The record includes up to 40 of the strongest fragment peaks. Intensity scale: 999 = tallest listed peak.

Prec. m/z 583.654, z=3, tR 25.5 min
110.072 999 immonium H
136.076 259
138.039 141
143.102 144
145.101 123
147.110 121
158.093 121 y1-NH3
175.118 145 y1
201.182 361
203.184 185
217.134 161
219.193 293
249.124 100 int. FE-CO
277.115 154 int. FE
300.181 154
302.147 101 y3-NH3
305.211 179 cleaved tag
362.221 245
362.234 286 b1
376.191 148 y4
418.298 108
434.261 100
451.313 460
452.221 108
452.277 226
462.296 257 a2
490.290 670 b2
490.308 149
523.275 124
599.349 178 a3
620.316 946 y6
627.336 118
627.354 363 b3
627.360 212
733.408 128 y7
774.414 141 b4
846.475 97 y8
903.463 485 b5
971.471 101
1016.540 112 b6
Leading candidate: (itraq8)-GQHFELIPFGSGR
Conf.: tentative
Next best: (itraq8)-GQHFELLPFGSGR [tentative]
Leucine and isoleucine cannot be told apart here.
Neutral mass: 1747.940 Da

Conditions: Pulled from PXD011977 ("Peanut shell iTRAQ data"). Organism: Arachis hypogaea. Sample details: run type: fraction series; material: shell; extract: high-pH reversed-phase peptide fraction; itraq channels: mixed treatment conditions. Digestion of the proteins employed trypsin. Which instrument? TripleTOF 5600.